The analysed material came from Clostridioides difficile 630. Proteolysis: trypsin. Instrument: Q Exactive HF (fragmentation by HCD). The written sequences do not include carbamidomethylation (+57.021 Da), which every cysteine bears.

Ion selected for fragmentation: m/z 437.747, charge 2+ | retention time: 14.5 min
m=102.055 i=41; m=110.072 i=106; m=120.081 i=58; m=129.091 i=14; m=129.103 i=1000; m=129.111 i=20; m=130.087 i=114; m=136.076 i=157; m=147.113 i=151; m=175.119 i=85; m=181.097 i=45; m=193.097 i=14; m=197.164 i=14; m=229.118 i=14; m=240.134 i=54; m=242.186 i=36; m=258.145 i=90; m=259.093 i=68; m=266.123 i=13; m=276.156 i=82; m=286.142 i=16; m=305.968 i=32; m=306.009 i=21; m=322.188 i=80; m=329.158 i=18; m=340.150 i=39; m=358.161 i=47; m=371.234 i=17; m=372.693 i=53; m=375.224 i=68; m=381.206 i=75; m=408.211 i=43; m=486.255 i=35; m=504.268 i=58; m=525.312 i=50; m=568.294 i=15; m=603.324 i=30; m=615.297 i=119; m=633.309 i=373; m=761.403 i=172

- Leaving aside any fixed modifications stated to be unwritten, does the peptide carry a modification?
  No, none.

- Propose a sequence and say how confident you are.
  LKEEVEK
Conf.: 99%
Competing matches: none in contention

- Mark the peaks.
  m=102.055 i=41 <Imm-E>; m=110.072 i=106 <?>; m=120.081 i=58 <?>; m=129.091 i=14 <?>; m=129.103 i=1000 <y1-H2O>; m=129.111 i=20 <?>; m=130.087 i=114 <y1-NH3>; m=136.076 i=157 <?>; m=147.113 i=151 <y1>; m=175.119 i=85 <?>; m=181.097 i=45 <?>; m=193.097 i=14 <?>; m=197.164 i=14 <?>; m=229.118 i=14 <int. EV>; m=240.134 i=54 <?>; m=242.186 i=36 <b2>; m=258.145 i=90 <y2-H2O>; m=259.093 i=68 <int. EE>; m=266.123 i=13 <?>; m=276.156 i=82 <y2>; m=286.142 i=16 <?>; m=305.968 i=32 <?>; m=306.009 i=21 <?>; m=322.188 i=80 <?>; m=329.158 i=18 <?>; m=340.150 i=39 <int. EEV-H2O>; m=358.161 i=47 <int. EEV>; m=371.234 i=17 <?>; m=372.693 i=53 <y6-NH3++>; m=375.224 i=68 <y3>; m=381.206 i=75 <y6++>; m=408.211 i=43 <?>; m=486.255 i=35 <y4-H2O>; m=504.268 i=58 <y4>; m=525.312 i=50 <?>; m=568.294 i=15 <?>; m=603.324 i=30 <?>; m=615.297 i=119 <y5-H2O>; m=633.309 i=373 <y5>; m=761.403 i=172 <y6>

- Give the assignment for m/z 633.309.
  That peak, m/z 633.309, is y5: the last 5 residues (EEVEK), charge 1+.